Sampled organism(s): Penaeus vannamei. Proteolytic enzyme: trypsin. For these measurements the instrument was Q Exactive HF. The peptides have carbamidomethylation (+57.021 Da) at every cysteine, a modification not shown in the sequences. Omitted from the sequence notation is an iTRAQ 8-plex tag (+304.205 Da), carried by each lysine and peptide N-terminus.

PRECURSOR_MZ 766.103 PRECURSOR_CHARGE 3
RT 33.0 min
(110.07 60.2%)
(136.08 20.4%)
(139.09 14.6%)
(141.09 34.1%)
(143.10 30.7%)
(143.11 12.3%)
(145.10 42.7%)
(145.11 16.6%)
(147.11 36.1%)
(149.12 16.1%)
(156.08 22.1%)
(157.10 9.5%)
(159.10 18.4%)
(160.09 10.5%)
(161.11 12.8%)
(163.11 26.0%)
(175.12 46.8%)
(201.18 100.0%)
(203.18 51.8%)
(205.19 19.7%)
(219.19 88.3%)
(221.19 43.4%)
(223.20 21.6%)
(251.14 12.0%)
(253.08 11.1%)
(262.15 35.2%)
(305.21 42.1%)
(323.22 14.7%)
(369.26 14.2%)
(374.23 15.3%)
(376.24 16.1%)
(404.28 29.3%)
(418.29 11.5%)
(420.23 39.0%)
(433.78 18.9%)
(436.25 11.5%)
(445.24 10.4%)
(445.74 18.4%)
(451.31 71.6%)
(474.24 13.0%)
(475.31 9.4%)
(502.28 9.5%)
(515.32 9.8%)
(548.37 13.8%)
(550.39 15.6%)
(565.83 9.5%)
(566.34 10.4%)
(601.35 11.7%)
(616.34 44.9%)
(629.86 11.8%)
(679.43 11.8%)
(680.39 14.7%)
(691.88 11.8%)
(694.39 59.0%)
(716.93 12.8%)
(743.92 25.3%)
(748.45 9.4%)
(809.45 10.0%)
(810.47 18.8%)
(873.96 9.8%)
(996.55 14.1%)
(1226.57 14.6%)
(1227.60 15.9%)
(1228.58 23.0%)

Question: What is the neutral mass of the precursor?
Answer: Subtract 1.00728 from the m/z and multiply the result by 3: 2295.287 Da.

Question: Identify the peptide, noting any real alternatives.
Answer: KEYTAGEVMEVK - secure, 99%

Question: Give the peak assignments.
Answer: 136.08 immonium Y, 369.26 b1++, 433.78 b2++, 451.31 y1, 515.32 b3++, 550.39 y2, 565.83 b4++, 601.35 b5++, 629.86 b6++, 679.43 y3, 694.39 b7++, 743.92 b8++, 809.45 b9++, 810.47 y4, 873.96 b10++

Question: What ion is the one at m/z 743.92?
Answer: The peak at m/z 743.92 is assigned to b8++, which represents the first 8 residues (KEYTAGEV), charge 2+.

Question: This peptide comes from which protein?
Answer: Chitin binding-like protein (C7M84_008559, A0A3R7MYW4), residues 43 to 54 (not unique: other genes encoding it, 1).